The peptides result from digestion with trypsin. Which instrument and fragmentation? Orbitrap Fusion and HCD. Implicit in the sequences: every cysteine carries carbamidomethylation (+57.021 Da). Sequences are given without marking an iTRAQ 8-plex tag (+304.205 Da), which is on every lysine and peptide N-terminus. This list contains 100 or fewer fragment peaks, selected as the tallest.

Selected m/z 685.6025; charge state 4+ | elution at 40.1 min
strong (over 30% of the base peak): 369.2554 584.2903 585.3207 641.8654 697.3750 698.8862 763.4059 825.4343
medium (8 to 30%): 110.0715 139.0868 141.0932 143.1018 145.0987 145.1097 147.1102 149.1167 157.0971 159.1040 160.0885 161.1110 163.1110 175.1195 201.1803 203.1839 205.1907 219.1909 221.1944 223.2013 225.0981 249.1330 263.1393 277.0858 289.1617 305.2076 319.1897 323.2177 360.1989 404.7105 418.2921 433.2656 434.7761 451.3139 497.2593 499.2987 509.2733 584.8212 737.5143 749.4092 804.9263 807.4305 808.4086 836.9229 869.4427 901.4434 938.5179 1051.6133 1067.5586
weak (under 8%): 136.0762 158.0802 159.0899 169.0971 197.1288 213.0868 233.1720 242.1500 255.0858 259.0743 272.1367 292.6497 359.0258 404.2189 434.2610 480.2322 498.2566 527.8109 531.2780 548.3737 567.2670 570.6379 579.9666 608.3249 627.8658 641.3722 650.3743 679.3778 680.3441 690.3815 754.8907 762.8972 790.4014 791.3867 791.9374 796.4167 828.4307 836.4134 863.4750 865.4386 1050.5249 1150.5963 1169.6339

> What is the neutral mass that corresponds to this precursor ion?
Neutral mass: 2738.381 Da; formula: (m/z − 1.00728) × 4.

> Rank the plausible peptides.
KMEGDLNEM(+15.99)EIQLSHANR (confident)

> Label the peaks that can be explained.
175.1195 = y1, 289.1617 = y2, 360.1989 = y3, 497.2593 = y4, 249.1330 = y4^2, 584.2903 = y5, 292.6497 = y5^2, 697.3750 = y6, 825.4343 = y7, 938.5179 = y8, 1067.5586 = y9, 737.5143 = b1, 369.2554 = b1^2, 434.7761 = b2^2, 499.2987 = b3^2, 527.8109 = b4^2, 1169.6339 = b5, 585.3207 = b5^2, 641.8654 = b6^2, 698.8862 = b7^2, 763.4059 = b8^2, 836.9229 = b9^2, 901.4434 = b10^2, 272.1367 = y2-NH3, 480.2322 = y4-NH3, 567.2670 = y5-NH3, 680.3441 = y6-NH3, 807.4305 = y7-H2O, 808.4086 = y7-NH3, 404.2189 = y7-H2O^2, 404.7105 = y7-NH3^2, 1050.5249 = y9-NH3, 1150.5963 = y10-CH4SO, 690.3815 = b7-NH3^2, 754.8907 = b8-NH3^2, 828.4307 = b9-NH3^2, 225.0981 = int. SH, 242.1500 = int. IQ, 259.0743 = int. EM(+15.99)-H2O, 277.0858 = int. EM(+15.99), 110.0715 = immonium H

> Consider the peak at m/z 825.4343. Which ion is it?
The ion y7 gives the peak at m/z 825.4343; it corresponds to the last 7 residues (QLSHANR), charge 1+.

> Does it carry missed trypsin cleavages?
Missed sites: 1, after K1.

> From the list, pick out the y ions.
y1, y2, y3, y4, y5, y6, y7, y8 and y9.